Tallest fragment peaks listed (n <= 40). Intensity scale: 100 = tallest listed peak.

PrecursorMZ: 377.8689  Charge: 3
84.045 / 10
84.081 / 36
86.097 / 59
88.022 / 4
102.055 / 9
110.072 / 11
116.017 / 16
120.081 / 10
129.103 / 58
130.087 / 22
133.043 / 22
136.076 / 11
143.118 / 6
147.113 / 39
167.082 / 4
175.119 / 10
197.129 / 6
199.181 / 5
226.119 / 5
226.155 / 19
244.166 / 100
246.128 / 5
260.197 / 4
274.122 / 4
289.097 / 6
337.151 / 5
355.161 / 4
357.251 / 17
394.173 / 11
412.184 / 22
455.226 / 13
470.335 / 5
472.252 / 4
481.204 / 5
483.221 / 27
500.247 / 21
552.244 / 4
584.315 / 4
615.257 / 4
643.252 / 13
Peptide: no confident match
Neutral mass: 1130.585 Da

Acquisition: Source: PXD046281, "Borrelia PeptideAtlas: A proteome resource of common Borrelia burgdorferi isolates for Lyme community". The analysed material came from Borreliella burgdorferi. Cultured spirochetes; membrane proteins enriched by surface biotinylation, total proteome fractionated by high pH reversed-phase chromatography; tryptic digests analysed by LC-MS/MS (Q Exactive and other instruments). Recorded for this sample: run type: fraction series; strain: B31-5A4; extract: total proteome, high pH reversed-phase fractionation; fraction: fraction 12.